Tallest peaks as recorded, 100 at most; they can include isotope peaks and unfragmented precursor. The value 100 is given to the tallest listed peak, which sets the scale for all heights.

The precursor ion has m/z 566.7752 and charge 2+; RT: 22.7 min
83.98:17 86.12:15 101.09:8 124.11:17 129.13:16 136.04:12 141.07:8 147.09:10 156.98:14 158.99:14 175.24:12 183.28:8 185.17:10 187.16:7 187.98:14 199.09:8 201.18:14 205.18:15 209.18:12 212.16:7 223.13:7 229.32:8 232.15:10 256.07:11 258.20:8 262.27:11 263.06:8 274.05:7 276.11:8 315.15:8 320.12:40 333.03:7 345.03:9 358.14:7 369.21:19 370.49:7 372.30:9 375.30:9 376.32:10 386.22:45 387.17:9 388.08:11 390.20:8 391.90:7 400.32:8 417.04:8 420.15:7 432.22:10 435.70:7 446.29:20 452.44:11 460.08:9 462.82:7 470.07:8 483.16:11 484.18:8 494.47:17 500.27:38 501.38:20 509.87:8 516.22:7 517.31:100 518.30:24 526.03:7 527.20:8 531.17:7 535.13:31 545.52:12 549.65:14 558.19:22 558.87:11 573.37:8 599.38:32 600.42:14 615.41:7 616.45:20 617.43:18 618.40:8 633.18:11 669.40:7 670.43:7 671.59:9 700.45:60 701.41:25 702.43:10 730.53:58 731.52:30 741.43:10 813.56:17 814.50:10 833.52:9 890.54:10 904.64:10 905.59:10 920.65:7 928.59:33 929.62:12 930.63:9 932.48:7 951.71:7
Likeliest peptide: GM(ox)DLTVNPGGR - almost certain, 99%
PTMs: oxidation on M2; Chemical formula: C45H77N15O17S; Calculated monoisotopic mass: 1131.5343 Da; Precursor mass error: +1.4 ppm; Bonds covered: 8 of 10; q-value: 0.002; Order not shown by the fragments: G1-M2, P8-G9
Marked peaks:
175.24 y1
232.15 y2
386.22 y4
500.27 y5
599.38 y6
700.45 y7
813.56 y8
928.59 y9
205.18 b2
320.12 b3
369.21 y4-NH3
187.16 b2-H2O
516.22 b5-H2O
615.41 b6-H2O
86.12 immonium L/I
387.17 y4 iso1
600.42 y6 iso1
701.41 y7 iso1
814.50 y8 iso1
929.62 y9 iso1

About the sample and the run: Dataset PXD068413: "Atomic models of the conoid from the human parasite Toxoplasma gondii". The sample was sourced from Toxoplasma gondii. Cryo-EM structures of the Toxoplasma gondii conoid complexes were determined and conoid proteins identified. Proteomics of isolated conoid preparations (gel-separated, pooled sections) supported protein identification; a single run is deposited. Proteins were proteolysed with trypsin. The peptides were measured on Orbitrap Eclipse. The fragment scans are low resolution (about ±0.5 m/z).